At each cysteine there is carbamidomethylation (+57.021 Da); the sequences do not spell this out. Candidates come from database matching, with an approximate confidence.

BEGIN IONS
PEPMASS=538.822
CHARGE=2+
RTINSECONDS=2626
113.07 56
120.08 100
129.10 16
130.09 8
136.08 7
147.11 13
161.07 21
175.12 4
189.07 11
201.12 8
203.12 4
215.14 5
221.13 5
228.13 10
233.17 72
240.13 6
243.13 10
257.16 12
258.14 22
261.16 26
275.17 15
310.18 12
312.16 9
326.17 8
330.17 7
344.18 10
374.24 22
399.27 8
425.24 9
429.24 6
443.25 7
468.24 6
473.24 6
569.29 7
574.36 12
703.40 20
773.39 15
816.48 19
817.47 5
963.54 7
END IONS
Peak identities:
147.11: y1
275.17: y2
574.36: y5
816.48: y7
963.54: y8
261.16: b2
374.24: b3
703.40: b6
129.10: y1-H2O
130.09: y1-NH3
257.16: y2-H2O
258.14: y2-NH3
233.17: a2
201.12: internal TV
215.14: internal IE-CO
228.13: internal VQ
243.13: internal IE
312.16: internal ETV-H2O
326.17: internal IET-H2O
330.17: internal ETV
344.18: internal IET
429.24: internal ETVV
443.25: internal IETV
120.08: immonium F
Best candidate: IFIETVVQK
Conf.: near certain, 99%
Competing matches: none
Modified residues: none; Calculated mass: 1075.6277 Da; Share of listed intensity explained: 71%; Bond coverage: 7 of 8; Observed mass: 1075.629 Da; Order not fixed by the main ion series: T5-V6

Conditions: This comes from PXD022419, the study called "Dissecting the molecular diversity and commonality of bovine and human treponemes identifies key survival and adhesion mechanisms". The sample: organism: Treponema pedis; material: cell pellet. Digestion of the proteins employed trypsin. What were the spectra measured on? Q Exactive.